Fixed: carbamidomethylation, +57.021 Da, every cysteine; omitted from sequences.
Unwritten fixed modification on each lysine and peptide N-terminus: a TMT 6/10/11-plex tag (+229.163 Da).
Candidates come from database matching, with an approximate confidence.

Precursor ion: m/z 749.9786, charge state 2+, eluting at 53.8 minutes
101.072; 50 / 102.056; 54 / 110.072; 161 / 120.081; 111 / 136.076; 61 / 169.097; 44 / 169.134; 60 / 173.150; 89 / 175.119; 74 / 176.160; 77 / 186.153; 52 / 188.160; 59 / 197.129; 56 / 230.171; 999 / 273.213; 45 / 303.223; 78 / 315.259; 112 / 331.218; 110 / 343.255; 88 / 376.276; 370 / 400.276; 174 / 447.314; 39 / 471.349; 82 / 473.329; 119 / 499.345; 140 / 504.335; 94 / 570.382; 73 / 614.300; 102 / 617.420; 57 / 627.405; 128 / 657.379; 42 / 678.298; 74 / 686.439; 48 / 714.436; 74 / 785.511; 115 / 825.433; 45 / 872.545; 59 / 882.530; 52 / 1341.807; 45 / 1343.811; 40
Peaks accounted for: cleaved tag at 230.171, y1 at 376.276, b2 at 400.276, b3 at 499.345, b4 at 627.405, y5 at 785.511, a1 at 315.259, y2 at 504.335, b1 at 343.255, a3 at 471.349, b5 at 714.436, y6 at 872.545, y3 at 617.420, b7 at 882.530, immonium Q at 101.072, a5 at 686.439
Match: LGVQSPALQK, probability 0.90
Molecular formula: C62[13C]8H121N15[15N]2O18
Theoretical neutral mass: 1497.9285 Da
Precursor mass error: +9.5 ppm
Bond coverage: 8 of 9
Stretches of unproven order: P6-A7

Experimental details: organism=Mus musculus. enzyme=trypsin. Tandem mass spectra were obtained on Q Exactive HF.